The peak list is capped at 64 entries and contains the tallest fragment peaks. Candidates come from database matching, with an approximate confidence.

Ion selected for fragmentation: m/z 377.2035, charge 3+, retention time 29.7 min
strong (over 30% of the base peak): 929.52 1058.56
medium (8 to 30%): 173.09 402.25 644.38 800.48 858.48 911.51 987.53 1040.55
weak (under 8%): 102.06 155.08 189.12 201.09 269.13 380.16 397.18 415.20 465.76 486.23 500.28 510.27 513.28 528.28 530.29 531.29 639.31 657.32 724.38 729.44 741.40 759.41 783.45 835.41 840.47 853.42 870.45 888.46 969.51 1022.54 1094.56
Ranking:
* AEERIEGRVA [0.80]
* EERIEGRVAA [0.15]
Assignments (top candidate): y(2) (189.12), y(4) (402.25), y(5) (531.29), y(6) (644.38), y(7) (800.48), y(8) (929.52), y(9) (1058.56), b(2) (201.09), b(4) (486.23), b(9) (1040.55), y(5)-H2O (513.28), y(7)-NH3 (783.45), y(8)-H2O (911.51), b(9)-H2O (1022.54), a(2) (173.09), EER-H2O internal (397.18), EER internal (415.20), EERI internal (528.28), E immonium (102.06)

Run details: Species sampled: Homo sapiens. HLA class I complexes immunoprecipitated with W6/32 antibody, eluted with acetic acid, peptides separated on ProSwift RP-1S into two pooled fractions (even/odd), label-free, Orbitrap Fusion Lumos. Recorded for this sample: strain: HCT116; material: colon cancer cells. Note that the peptides were measured with no protease digestion. The measurements were made on Orbitrap Fusion Lumos.